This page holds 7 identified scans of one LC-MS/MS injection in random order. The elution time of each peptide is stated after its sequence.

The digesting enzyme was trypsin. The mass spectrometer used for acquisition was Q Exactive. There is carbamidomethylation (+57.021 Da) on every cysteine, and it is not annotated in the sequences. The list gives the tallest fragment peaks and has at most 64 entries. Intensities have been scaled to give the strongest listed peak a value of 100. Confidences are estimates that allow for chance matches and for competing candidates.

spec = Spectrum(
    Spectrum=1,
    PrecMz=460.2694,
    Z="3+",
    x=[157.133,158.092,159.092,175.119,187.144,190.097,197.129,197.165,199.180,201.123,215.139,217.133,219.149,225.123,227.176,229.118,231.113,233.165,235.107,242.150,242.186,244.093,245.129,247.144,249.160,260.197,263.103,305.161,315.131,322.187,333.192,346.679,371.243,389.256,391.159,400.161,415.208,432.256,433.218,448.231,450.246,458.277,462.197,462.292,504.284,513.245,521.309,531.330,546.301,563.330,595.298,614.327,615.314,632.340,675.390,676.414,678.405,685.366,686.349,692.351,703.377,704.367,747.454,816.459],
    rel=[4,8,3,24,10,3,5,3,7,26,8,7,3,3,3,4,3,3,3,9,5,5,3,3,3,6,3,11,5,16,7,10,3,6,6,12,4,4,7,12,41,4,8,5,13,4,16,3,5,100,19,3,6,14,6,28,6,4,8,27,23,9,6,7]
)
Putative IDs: {"KLFDQAIIQFR": 0.99}
Peak labels: 158.092 y1-NH3+ | 175.119 y1+ | 199.180 int. II-CO | 227.176 int. II | 235.107 int. FD-CO | 242.150 int. IQ | 242.186 b2+ | 244.093 int. DQ | 263.103 int. FD | 305.161 y2-NH3+ | 315.131 int. DQA | 322.187 y2+ | 371.243 b3-H2O+ | 389.256 b3+ | 391.159 int. FDQ | 433.218 y3-NH3+ | 450.246 y3+ | 462.197 int. FDQA | 504.284 b4+ | 546.301 y4-NH3+ | 563.330 y4+ | 614.327 b5-H2O+ | 615.314 b5-NH3+ | 632.340 b5+ | 676.414 y5+ | 685.366 b6-H2O+ | 686.349 b6-NH3+ | 703.377 b6+ | 747.454 y6+ | 816.459 b7+
RT (min): 103.7

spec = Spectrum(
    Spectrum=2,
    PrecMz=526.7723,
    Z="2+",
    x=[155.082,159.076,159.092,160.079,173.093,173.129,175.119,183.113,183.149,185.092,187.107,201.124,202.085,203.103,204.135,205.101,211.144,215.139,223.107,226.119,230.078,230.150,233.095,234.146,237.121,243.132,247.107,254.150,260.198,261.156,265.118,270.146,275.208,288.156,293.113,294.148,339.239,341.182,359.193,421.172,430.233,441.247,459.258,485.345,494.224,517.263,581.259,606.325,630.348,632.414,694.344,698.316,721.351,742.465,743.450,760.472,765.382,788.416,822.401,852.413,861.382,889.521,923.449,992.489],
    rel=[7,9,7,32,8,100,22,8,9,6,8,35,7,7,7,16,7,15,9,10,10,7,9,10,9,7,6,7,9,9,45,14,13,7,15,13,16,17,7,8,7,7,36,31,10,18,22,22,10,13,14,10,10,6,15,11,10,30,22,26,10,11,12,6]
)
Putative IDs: {"SLSALSAEM(ox)K": 0.99}
Peak labels: 173.129 a2+ | 183.113 b2-H2O+ | 201.124 b2+ | 230.150 y2-CH4SO+ | 270.146 b3-H2O+ | 288.156 b3+ | 294.148 y2+ | 341.182 b4-H2O+ | 359.193 b4+ | 430.233 y4-CH4SO+ | 494.224 y4+ | 517.263 y5-CH4SO+ | 581.259 y5+ | 630.348 b7+ | 694.344 y6+ | 765.382 y7+ | 788.416 y8-CH4SO+ | 852.413 y8+
RT (min): 41.1

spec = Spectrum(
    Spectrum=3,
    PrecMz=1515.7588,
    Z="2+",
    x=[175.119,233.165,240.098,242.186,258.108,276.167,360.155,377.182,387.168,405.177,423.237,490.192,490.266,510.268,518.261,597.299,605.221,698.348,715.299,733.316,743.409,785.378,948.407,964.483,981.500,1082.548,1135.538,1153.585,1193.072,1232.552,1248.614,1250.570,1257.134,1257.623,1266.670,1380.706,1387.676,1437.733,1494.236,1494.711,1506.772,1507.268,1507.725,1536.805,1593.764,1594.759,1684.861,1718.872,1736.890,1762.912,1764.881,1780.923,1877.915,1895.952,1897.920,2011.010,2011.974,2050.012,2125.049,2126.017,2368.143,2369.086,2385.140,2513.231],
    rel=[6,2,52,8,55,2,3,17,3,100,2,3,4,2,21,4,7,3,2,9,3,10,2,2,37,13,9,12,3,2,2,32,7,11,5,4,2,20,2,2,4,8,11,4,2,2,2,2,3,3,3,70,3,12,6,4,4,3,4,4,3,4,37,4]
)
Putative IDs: {"(ac)-SQFIKPYNDDPFVGNLATPVSTSSFTR": 0.99}
Peak labels: 175.119 y1+ | 240.098 b2-H2O+ | 242.186 int. IK | 258.108 b2+ | 276.167 y2+ | 360.155 int. DPF | 377.182 a3+ | 387.168 b3-H2O+ | 405.177 b3+ | 423.237 y3+ | 490.192 int. PYND | 490.266 a4+ | 510.268 y4+ | 518.261 b4+ | 597.299 y5+ | 605.221 int. PYNDD | 698.348 y6+ | 743.409 b6+ | 785.378 y7+ | 964.483 y9-NH3+ | 981.500 y9+ | 1082.548 y10+ | 1135.538 b9+ | 1153.585 y11+ | 1193.072 y22++ | 1232.552 b10-H2O+ | 1248.614 y23-NH3++ | 1250.570 b10+ | 1266.670 y12+ | 1380.706 y13+ | 1437.733 y14+ | 1536.805 y15+ | 1593.764 b13+ | 1594.759 b13+ isotope | 1762.912 y17-H2O+ | 1780.923 y17+ | 1877.915 b16+ | 1895.952 y18+ | 2385.140 y22+ | 2513.231 y23+
RT (min): 132.5

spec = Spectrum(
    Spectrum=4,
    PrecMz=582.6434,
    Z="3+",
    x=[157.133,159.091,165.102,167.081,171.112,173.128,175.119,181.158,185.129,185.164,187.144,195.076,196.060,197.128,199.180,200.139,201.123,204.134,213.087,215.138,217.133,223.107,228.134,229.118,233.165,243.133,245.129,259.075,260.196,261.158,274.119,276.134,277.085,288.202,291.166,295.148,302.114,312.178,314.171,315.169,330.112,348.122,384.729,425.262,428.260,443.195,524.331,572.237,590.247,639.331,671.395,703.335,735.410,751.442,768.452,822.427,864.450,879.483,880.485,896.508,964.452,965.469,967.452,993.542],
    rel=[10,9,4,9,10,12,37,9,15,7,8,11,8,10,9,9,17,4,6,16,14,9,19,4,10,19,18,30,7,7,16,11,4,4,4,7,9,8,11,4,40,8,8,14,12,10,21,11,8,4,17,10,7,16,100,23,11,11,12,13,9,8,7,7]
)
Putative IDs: {"EM(ox)ALELFQPFVIHR": 0.99}
Peak labels: 157.133 int. AL-CO | 175.119 y1+ | 185.129 int. AL | 213.087 b2-CH4SO+ | 215.138 int. LE-CO | 217.133 int. PF-CO | 233.165 int. LF-CO | 243.133 int. LE | 245.129 int. PF | 259.075 b2-H2O+ | 261.158 int. LF | 276.134 int. FQ | 277.085 b2+ | 295.148 y2-NH3+ | 312.178 y2+ | 314.171 int. ALE | 330.112 b3-H2O+ | 348.122 b3+ | 384.729 y6++ | 425.262 y3+ | 443.195 b4-H2O+ | 524.331 y4+ | 572.237 b5-H2O+ | 590.247 b5+ | 639.331 b6-CH4SO+ | 671.395 y5+ | 703.335 b6+ | 735.410 y12++ | 768.452 y6+ | 879.483 y7-NH3+ | 880.485 y7-NH3+ isotope | 896.508 y7+
RT (min): 125.8

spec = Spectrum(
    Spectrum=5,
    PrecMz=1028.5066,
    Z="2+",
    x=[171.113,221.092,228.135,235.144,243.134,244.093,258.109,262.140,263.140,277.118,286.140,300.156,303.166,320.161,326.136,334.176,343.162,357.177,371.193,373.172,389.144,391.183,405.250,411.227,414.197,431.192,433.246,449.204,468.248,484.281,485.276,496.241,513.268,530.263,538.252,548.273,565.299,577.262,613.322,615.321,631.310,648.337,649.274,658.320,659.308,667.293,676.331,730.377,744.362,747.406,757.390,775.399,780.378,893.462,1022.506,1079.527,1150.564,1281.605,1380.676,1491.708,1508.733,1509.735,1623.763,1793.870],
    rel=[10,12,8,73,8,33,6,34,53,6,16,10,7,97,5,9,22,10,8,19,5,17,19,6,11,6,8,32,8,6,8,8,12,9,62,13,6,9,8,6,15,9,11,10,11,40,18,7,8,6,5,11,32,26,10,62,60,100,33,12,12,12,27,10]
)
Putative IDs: {"VYGLDQVMAGELLEFEDK": 0.99}
Peak labels: 171.113 int. GL | 221.092 int. YG | 228.135 int. QV | 235.144 a2+ | 243.134 int. EL | 244.093 int. DQ | 258.109 int. AGE | 262.140 y2+ | 263.140 b2+ | 277.118 int. EF | 286.140 int. GLD | 300.156 int. GEL | 320.161 b3+ | 334.176 int. YGL | 343.162 int. DQV | 357.177 int. LDQ | 371.193 int. AGEL | 373.172 y3-H2O+ | 391.183 y3+ | 405.250 a4+ | 414.197 int. GLDQ | 433.246 b4+ | 449.204 int. YGLD | 530.263 b5-H2O+ | 538.252 y4+ | 548.273 b5+ | 648.337 a6+ | 658.320 b6-H2O+ | 659.308 b6-NH3+ | 667.293 y5+ | 676.331 b6+ | 747.406 a7+ | 757.390 b7-H2O+ | 775.399 b7+ | 780.378 y6+ | 893.462 y7+ | 1022.506 y8+ | 1079.527 y9+ | 1150.564 y10+ | 1281.605 y11+ | 1380.676 y12+ | 1491.708 y13-NH3+ | 1508.733 y13+ | 1509.735 y13+ isotope | 1623.763 y14+ | 1793.870 y16+
RT (min): 143.8

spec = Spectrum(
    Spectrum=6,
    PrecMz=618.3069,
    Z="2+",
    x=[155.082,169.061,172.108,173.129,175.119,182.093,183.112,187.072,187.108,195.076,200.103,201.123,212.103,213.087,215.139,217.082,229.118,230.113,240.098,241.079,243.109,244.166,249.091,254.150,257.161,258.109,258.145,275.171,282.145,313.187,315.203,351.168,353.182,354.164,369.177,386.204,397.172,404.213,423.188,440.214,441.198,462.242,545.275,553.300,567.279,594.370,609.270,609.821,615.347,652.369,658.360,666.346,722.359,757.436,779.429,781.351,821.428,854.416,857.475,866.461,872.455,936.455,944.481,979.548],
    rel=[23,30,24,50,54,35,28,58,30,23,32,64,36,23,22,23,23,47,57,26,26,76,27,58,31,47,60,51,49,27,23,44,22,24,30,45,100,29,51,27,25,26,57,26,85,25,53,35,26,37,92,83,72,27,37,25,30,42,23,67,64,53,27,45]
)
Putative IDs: {"EGIDVIM(ox)M(ox)APK": 0.99}
Peak labels: 169.061 b2-H2O+ | 187.072 b2+ | 244.166 y2+ | 282.145 b3-H2O+ | 315.203 y3+ | 397.172 b4-H2O+ | 462.242 y4+ | 545.275 y10-NH3++ | 609.270 y5+ | 658.360 y6-CH4SO+ | 722.359 y6+ | 821.428 y7+ | 872.455 y8-CH4SO+ | 936.455 y8+
RT (min): 62.5

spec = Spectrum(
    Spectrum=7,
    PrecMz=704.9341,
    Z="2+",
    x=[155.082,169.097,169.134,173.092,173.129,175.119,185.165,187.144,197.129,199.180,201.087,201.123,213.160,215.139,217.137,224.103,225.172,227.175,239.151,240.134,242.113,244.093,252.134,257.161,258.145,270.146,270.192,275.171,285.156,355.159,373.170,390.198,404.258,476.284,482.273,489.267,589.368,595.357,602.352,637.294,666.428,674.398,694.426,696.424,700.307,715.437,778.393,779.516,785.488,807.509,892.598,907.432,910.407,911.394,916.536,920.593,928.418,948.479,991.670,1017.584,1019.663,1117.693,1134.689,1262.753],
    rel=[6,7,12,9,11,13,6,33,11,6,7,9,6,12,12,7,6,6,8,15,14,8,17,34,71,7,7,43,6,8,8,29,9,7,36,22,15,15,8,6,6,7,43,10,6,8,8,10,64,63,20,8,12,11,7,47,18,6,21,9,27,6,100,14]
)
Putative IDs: {"RLPDLVLIVDQK": 0.99}
Peak labels: 185.165 int. LV-CO | 199.180 int. LI-CO | 213.160 int. LV | 227.175 int. LI | 244.093 int. DQ | 257.161 y2-H2O+ | 258.145 y2-NH3+ | 270.192 b2+ | 275.171 y2+ | 373.170 y3-NH3+ | 390.198 y3+ | 404.258 b7++ | 482.273 b4+ | 489.267 y4+ | 595.357 b5+ | 602.352 y5+ | 666.428 a6+ | 694.426 b6+ | 696.424 precursor-NH3++ | 715.437 y6+ | 779.516 a7+ | 807.509 b7+ | 892.598 a8+ | 920.593 b8+ | 991.670 a9+ | 1019.663 b9+ | 1134.689 b10+ | 1262.753 b11+
RT (min): 104.4